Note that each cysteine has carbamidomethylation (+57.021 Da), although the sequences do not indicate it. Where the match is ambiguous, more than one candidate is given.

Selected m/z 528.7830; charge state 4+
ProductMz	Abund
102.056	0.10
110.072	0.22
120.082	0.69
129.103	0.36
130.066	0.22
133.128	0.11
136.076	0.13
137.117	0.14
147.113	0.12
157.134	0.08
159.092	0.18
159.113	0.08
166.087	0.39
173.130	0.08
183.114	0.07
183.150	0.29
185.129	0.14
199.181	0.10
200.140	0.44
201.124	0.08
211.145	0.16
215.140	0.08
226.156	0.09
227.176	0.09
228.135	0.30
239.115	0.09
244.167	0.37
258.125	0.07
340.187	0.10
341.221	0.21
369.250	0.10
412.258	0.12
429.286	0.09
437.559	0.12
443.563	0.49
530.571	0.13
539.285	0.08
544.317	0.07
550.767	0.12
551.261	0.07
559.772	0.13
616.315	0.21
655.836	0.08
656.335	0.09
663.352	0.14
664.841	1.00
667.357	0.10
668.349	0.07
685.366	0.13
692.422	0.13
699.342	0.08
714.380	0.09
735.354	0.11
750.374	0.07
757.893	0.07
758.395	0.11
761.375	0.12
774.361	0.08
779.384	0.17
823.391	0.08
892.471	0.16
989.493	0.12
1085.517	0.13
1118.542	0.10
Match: NLIAWSVPLESKDDDGKPK - 99%
Mods: none | Mass error: +6.2 ppm | Protein's organism: Homo sapiens | Order taken from the database: N1-L2, S11-K12, G16-K17
Fragment ions:
| m/z | ion |
|---|---|
| 102.056 | Imm-E |
| 129.103 | y1-H2O |
| 147.113 | y1 |
| 157.134 | int. IA-CO |
| 159.092 | Imm-W |
| 183.150 | int. PL-CO |
| 185.129 | int. IA |
| 199.181 | int. LI-CO |
| 200.140 | a2 |
| 211.145 | int. PL |
| 226.156 | y2-H2O |
| 227.176 | int. LI |
| 228.135 | b2 |
| 244.167 | y2 |
| 258.125 | int. AW |
| 340.187 | int. PLE |
| 341.221 | b3 |
| 412.258 | b4 |
| 429.286 | y4 |
| 443.563 | y12+++ |
| 544.317 | y5 |
| 550.767 | y10-H2O++ |
| 551.261 | y10-NH3++ |
| 559.772 | y10++ |
| 616.315 | y11++ |
| 655.836 | y12-H2O++ |
| 656.335 | y12-NH3++ |
| 664.841 | y12++ |
| 667.357 | b6-H2O |
| 668.349 | b6-NH3 |
| 685.366 | b6 |
| 714.380 | y13++ |
| 757.893 | y14++ |
| 758.395 | y14++ iso1 |
| 774.361 | y7 |
| 989.493 | y9 |
| 1118.542 | y10 |

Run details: Species sampled: Homo sapiens. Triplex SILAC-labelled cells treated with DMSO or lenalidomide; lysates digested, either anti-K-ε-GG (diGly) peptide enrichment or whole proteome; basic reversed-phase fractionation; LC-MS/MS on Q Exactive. Recorded for this sample: extract: whole proteome; method: triplex SILAC (light/medium/heavy), basic reversed-phase fractionation, Q Exactive; silac mix: light DMSO, medium lenalidomide 1 uM, heavy lenalidomide 10 uM; fraction: 14. Digestion enzyme: trypsin. How were the ions fragmented? By HCD.